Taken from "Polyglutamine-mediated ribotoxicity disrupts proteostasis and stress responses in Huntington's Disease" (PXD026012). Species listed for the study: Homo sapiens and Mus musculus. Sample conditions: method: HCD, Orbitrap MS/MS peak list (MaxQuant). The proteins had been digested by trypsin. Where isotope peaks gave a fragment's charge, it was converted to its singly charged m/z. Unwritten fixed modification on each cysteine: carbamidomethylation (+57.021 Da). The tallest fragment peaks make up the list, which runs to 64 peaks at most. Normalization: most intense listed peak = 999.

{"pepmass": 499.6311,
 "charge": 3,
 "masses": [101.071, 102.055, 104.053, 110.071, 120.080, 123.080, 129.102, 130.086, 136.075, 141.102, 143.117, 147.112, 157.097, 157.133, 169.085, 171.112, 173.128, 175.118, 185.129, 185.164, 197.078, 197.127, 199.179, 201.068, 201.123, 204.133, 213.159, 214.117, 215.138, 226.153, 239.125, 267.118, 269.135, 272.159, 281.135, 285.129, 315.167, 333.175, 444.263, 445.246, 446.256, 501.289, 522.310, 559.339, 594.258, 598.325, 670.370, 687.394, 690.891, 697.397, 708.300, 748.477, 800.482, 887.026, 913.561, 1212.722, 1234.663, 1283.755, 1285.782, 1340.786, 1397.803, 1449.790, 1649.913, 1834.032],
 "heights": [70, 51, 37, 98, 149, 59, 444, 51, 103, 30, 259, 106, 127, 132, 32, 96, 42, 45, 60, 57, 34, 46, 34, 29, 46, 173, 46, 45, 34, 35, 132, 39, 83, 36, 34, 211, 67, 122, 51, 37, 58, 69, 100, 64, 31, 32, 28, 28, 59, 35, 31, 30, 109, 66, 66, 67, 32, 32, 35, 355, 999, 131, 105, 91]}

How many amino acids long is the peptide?
A total of 15 residues.

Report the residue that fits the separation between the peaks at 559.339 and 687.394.
It works out to 128.055, which fits glutamine (Q) (residue mass 128.059).

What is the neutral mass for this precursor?
First m/z − 1.00728, then × 3: 1495.871 Da.

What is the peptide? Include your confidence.
VGGAGNKIIQLIEGK (prob. 99%)

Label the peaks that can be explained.
101.071 = Q immonium | 102.055 = E immonium | 129.102 = a2 | 130.086 = y1-NH3 | 147.112 = y1 | 157.097 = b2 | 204.133 = y2 | 214.117 = b3 | 315.167 = y3-H2O | 333.175 = y3 | 446.256 = y4 | 559.339 = y5 | 670.370 = y6-NH3 | 687.394 = y6 | 690.891 = y14-NH3^2+ | 697.397 = b8 | 800.482 = y7 | 913.561 = y8 | 1212.722 = y11 | 1283.755 = y12 | 1340.786 = y13 | 1397.803 = y14

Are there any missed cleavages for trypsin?
Missed cleavages: 1; C-terminal to K7.

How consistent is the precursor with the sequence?
Error -0.5 ppm vs. calculated m/z 499.6314.

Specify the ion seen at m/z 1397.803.
The ion y14 accounts for m/z 1397.803: the last 14 residues (GGAGNKIIQLIEGK), charge 1+.

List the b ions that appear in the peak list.
b2, b3 and b8.